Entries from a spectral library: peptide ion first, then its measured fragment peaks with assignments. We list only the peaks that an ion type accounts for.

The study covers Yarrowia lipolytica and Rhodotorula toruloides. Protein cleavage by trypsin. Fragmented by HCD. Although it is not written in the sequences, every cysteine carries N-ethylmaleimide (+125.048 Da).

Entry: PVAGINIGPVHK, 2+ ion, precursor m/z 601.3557
<pre>
110.07 <5.8> = imm. H
129.10 <2.3> = y(1)-H2O+
147.11 <4.3> = y(1)+
169.13 <63.8> = a(2)+
171.11 <3.6> = int(VA)
197.13 <32.3> = b(2)+
228.13 <3.4> = int(IN)
266.16 <7.4> = y(2)-H2O+
268.17 <16.3> = b(3)+
284.17 <9.9> = y(2)+
325.19 <14.5> = b(4)+
391.21 <3.5> = int(GPVH)
410.28 <5.9> = a(5)+
438.27 <7.5> = b(5)+
480.30 <6.8> = y(4)+
503.30 <13.5> = y(10)++
528.30 <4.5> = b(11)++
537.31 <26.1> = y(5)+
552.31 <5.7> = b(6)+
552.83 <6.8> = y(11)++
592.35 <4.3> = parent-H2O++
650.40 <10.6> = y(6)+
665.40 <12.7> = b(7)+
764.44 <27.4> = y(7)+
877.52 <8.8> = y(8)+
918.54 <8.2> = b(10)+
934.54 <36.6> = y(9)+
988.56 <6.1> = y(10)-NH3+
1005.58 <100.0> = y(10)+
1104.65 <12.6> = y(11)+
</pre>
Estimated confidence: 99%